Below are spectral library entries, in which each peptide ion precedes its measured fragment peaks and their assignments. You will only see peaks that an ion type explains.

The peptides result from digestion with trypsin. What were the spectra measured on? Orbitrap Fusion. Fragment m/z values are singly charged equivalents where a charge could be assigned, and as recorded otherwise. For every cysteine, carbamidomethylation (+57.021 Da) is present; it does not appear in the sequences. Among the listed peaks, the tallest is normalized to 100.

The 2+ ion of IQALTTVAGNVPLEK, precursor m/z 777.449
101.071	11 imm Q,
129.065	9 int AG,
129.102	24 y1-H2O+,
130.087	8 y1-NH3+,
147.113	16 y1+,
183.150	7 int PL-CO,
185.128	3 int AL,
197.127	3 int VP,
200.103	8 int QA,
211.145	4 int PL,
225.123	13 b2-NH3+,
242.150	65 b2+,
276.153	6 y2+,
313.186	76 b3+,
340.188	7 int PLE,
342.178	3 int VAGN,
486.292	100 y4+,
585.365	6 y5+,
756.421	10 y7+,
827.463	34 y8+,
926.530	7 y9+,
1027.567	8 y10+,
1128.616	20 y11+,
1312.741	10 y13+
Confidence: 99%

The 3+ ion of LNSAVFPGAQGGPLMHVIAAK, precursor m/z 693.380
101.072	8 imm Q,
110.072	21 imm H,
120.081	36 imm F,
129.102	43 y1-H2O+,
130.086	26 y1-NH3+,
147.112	34 y1+,
201.123	47 y2-NH3+,
211.107	30 b2-NH3+,
218.150	11 y2+,
226.120	31 int PGA,
228.135	58 b2+,
240.135	12 int SAV-H2O,
258.144	51 int SAV,
272.161	49 y3-NH3+,
273.119	11 int NSA,
289.187	23 y3+,
297.156	19 b3-H2O+,
315.168	21 b3+,
354.178	25 int PGAQ,
368.194	16 b4-H2O+,
369.180	15 b4-NH3+,
501.335	8 y5+,
769.440	17 y7+,
797.420	10 y16++,
1093.623	10 y11+,
1196.621	9 b13+,
1446.780	100 y15+
Confidence: 99%

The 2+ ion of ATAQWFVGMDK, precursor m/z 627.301
101.071	26 imm Q,
120.081	45 imm F,
129.102	36 y1-H2O+,
130.087	7 y1-NH3+,
145.097	52 a2+,
147.114	21 y1+,
155.081	50 b2-H2O+,
159.092	13 imm W,
173.092	100 b2+,
200.103	36 int AQ,
226.120	33 b3-H2O+,
244.130	16 b3+,
262.140	23 y2+,
372.189	5 b4+,
403.167	10 int VGMD,
450.202	53 y4+,
549.272	43 y5+,
696.339	58 y6+,
865.398	9 y7-NH3+,
882.415	63 y7+,
993.438	15 y8-NH3+,
1010.488	6 y8+,
1081.517	15 y9+
Confidence: 99%

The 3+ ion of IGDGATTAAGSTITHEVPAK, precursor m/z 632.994
110.071	51 imm H,
129.102	90 y1-H2O+,
130.087	22 y1-NH3+,
143.117	28 a2+,
147.113	60 y1+,
171.112	52 b2+,
201.123	28 y2-NH3+,
216.098	21 int AGS,
218.151	20 y2+,
230.113	12 int GAT,
244.092	13 int DGA,
286.141	10 b3+,
301.115	20 int GDGA,
301.153	18 int TAAG,
315.202	100 y3+,
414.272	26 y4+,
641.341	13 y13++,
680.370	19 y6+,
742.391	11 y15++,
781.414	31 y7+,
1139.595	47 y11+,
1210.630	28 y12+,
1281.686	11 y13+
Confidence: 99%